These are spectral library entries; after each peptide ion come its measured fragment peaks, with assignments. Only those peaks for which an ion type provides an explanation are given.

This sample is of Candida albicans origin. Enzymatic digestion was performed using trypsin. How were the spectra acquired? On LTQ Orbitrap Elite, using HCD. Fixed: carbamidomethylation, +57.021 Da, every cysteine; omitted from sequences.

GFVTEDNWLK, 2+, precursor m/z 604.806
    1004.51,15% "y8"
    986.50,2% "y8-H2O"
    905.44,50% "y7"
    888.42,3% "y7-NH3"
    887.43,3% "y7-H2O"
    804.39,18% "y6"
    786.38,3% "y6-H2O"
    675.35,12% "y5"
    560.32,9% "y4"
    545.20,3% "EDNW internal"
    460.17,7% "TEDN internal"
    446.28,9% "y3"
    416.16,4% "DNW internal"
    405.22,3% "b4"
    359.12,4% "EDN internal"
    304.17,7% "b3"
    301.13,4% "NW internal"
    273.14,3% "NW-CO internal"
    260.20,9% "y2"
    231.10,6% "TE internal"
    230.08,3% "DN internal"
    213.09,3% "TE-H2O internal"
    205.10,63% "b2"
    203.10,4% "TE-CO internal"
    201.12,13% "VT internal"
    183.11,4% "VT-H2O internal"
    177.10,100% "a2"
    173.13,10% "VT-CO internal"
    159.09,24% "immonium W"
    147.11,15% "y1"
    130.09,9% "y1-NH3"
    129.10,10% "y1-H2O"
    120.08,75% "immonium F"
    102.06,5% "immonium E"
ID confidence: 0.99